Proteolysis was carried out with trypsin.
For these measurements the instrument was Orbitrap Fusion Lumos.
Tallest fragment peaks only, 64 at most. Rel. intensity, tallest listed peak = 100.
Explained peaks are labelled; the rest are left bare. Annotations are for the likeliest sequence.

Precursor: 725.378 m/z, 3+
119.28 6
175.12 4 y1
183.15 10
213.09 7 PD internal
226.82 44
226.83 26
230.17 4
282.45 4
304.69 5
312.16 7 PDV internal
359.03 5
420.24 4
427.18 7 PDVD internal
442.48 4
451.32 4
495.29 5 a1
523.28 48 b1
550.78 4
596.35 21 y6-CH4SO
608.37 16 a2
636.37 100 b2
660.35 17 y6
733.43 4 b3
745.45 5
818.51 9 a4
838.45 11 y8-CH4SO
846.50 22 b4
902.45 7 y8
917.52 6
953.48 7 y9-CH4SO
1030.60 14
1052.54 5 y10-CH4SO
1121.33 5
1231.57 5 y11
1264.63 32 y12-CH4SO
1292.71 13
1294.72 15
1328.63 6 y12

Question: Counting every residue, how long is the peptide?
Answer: Number of residues: 16.

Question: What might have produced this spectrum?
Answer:
1) [+304.2071]-W[+31.9898]IPIPDVDNQPAM[+15.9949]GLR [85%]

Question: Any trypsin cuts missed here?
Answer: No, none.

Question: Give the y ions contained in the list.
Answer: y1, y6, y8, y11 and y12.

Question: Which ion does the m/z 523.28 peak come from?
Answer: The peak at m/z 523.28 comes from b1, that is, the first residue (W), charge 1+.